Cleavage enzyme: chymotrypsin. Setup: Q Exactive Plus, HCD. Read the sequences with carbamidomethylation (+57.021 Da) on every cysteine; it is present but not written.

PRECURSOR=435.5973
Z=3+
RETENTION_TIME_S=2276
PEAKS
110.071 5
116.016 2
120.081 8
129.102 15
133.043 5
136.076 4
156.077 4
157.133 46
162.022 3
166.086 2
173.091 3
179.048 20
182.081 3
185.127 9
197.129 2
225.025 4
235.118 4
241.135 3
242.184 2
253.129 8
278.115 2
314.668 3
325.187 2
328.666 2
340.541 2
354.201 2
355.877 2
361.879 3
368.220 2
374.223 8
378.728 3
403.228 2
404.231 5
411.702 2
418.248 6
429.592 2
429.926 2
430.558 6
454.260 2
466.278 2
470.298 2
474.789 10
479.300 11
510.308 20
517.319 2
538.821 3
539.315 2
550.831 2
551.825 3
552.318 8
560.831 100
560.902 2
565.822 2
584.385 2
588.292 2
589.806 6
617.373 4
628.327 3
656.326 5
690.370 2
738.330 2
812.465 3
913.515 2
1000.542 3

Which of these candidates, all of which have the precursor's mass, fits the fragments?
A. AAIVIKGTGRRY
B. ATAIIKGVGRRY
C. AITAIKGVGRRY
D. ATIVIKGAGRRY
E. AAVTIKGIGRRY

C. How many b and y ions does each candidate match? 2 for A, 7 for B, 9 for C, 5 for D and 3 for E.

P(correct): 99%
Assigned peaks:
182.081 y1
354.201 y6++
418.248 y7++
474.789 y8++
510.308 y9++
340.541 y9+++
560.831 y10++
374.223 y10+++
617.373 y11++
185.127 b2
470.298 b5
690.370 y6-NH3
466.278 y8-NH3++
551.825 y10-H2O++
552.318 y10-NH3++
157.133 a2
429.592 parent-H2O+++
429.926 parent-NH3+++
173.091 internal-TA
242.184 internal-IK
136.076 immonium Y